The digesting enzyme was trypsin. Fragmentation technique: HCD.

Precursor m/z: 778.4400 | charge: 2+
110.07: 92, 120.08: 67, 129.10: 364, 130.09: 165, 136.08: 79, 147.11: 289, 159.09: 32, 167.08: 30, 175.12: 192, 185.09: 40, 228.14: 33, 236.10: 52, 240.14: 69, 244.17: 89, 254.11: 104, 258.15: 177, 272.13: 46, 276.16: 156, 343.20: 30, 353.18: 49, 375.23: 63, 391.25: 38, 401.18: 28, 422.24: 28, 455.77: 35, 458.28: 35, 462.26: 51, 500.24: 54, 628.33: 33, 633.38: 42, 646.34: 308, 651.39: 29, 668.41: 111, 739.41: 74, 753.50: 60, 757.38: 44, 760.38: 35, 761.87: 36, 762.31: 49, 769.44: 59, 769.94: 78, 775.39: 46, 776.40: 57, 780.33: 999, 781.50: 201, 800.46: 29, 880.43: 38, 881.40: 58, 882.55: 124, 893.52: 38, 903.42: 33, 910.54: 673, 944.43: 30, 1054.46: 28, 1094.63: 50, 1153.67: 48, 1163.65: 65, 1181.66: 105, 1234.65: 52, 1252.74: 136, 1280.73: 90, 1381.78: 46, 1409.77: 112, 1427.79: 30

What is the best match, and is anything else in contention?
  RITSPLLEPSSVEK (confident)

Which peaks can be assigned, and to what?
y1-H2O+ at 129.10; y1-NH3+ at 130.09; y1+ at 147.11; int. SP-H2O at 167.08; int. SP at 185.09; int. PSS-H2O at 254.11; y2-H2O+ at 258.15; int. PSS at 272.13; y2+ at 276.16; y3+ at 375.23; b7++ at 391.25; b8++ at 455.77; b4+ at 458.28; y4+ at 462.26; int. PSSVE at 500.24; y6-H2O+ at 628.33; y6+ at 646.34; b6+ at 668.41; a7+ at 753.50; y7-H2O+ at 757.38; y7+ at 775.39; b7+ at 781.50; a8+ at 882.55; b8-NH3+ at 893.52; b8+ at 910.54; b10+ at 1094.63; a11+ at 1153.67; b11-H2O+ at 1163.65; b11+ at 1181.66; a12+ at 1252.74; b12+ at 1280.73; a13+ at 1381.78; b13+ at 1409.77

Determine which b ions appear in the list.
b4, b6, b7, b8, b10, b11, b12 and b13.

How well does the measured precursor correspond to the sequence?
The theoretical value, m/z 778.4381, yields a relative error of +2.4 ppm.

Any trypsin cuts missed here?
Yes, 1; the enzyme did not cut after R1.

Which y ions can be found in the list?
y1, y2, y3, y4, y6 and y7.